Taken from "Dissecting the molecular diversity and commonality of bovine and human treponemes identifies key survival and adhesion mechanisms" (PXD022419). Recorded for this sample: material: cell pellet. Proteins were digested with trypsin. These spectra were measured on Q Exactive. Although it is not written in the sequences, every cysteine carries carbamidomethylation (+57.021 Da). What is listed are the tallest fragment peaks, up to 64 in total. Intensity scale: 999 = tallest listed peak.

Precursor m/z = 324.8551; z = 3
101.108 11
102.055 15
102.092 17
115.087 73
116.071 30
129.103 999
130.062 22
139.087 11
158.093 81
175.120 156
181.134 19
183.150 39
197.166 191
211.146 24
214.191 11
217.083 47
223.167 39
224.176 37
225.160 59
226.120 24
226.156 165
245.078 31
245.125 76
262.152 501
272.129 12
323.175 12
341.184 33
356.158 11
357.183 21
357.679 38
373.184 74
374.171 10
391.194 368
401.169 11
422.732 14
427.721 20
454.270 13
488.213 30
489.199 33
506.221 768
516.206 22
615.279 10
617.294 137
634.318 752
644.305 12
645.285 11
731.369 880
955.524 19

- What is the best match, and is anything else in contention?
  KLPKDESR
Confidence: 99%

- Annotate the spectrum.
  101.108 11 a1
102.055 15 E immonium
102.092 17 n/a
115.087 73 n/a
116.071 30 n/a
129.103 999 n/a
130.062 22 n/a
139.087 11 n/a
158.093 81 y1-17
175.120 156 y1
181.134 19 n/a
183.150 39 internal LP-28
197.166 191 n/a
211.146 24 internal LP
214.191 11 a2
217.083 47 internal ES
223.167 39 n/a
224.176 37 b2-18
225.160 59 b2-17
226.120 24 n/a
226.156 165 internal PK
245.078 31 internal DE
245.125 76 y2-17
262.152 501 y2
272.129 12 n/a
323.175 12 n/a
341.184 33 internal PKD
356.158 11 n/a
357.183 21 y6-18(2+)
357.679 38 y6-17(2+)
373.184 74 y3-18
374.171 10 y3-17
391.194 368 y3
401.169 11 n/a
422.732 14 y7(2+)
427.721 20 n/a
454.270 13 internal LPKD
488.213 30 y4-18
489.199 33 y4-17
506.221 768 y4
516.206 22 n/a
615.279 10 n/a
617.294 137 y5-17
634.318 752 y5
644.305 12 n/a
645.285 11 n/a
731.369 880 y6
955.524 19 n/a

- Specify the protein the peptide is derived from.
  Electron transfer flavoprotein subunit alpha (etfA, A0A0B7GWC8, Treponema phagedenis), residues 170 to 177.